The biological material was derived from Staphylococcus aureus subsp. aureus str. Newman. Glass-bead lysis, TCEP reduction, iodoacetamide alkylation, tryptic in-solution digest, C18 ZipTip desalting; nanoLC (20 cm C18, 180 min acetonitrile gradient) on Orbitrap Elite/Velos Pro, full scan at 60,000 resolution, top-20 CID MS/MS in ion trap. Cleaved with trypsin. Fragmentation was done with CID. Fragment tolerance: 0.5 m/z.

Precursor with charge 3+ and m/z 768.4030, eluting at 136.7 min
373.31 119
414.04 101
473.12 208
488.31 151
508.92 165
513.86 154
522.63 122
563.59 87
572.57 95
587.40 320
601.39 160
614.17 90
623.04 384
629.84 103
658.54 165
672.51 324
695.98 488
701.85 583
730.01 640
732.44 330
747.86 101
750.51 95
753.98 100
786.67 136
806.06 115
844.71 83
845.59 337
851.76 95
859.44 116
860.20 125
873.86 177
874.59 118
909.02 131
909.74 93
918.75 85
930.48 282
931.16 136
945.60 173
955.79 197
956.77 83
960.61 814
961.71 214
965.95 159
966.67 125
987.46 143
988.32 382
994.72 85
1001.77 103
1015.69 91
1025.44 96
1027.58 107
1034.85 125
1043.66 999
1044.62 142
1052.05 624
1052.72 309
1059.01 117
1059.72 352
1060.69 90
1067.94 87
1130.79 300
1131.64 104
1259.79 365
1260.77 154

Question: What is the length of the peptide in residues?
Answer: Residues: 20.

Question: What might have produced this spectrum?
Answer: TVQDIK(+8.01)DHVEAVDIMLDAFK(+8.01)
Match confidence: secure, 99%

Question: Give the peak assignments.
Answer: 373.31 is y3; 488.31 is y4; 601.39 is y5; 732.44 is y6; 845.59 is y7; 960.61 is y8; 1059.72 is y9; 1130.79 is y10; 1259.79 is y11; 806.06 is y14++; 988.32 is y17++; 1052.05 is y18++; 701.85 is y18+++; 945.60 is b8; 587.40 is b10++; 623.04 is b11++; 672.51 is b12++; 730.01 is b13++; 786.67 is b14++; 1001.77 is b18++; 961.71 is y8 isotope; 1060.69 is y9 isotope; 1131.64 is y10 isotope; 1260.77 is y11 isotope

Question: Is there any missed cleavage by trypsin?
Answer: There are none.

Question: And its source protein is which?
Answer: Acetate kinase (ackA, A6QHP5), residues 54 to 73.

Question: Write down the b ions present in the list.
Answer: b8, b10, b11, b12, b13, b14 and b18.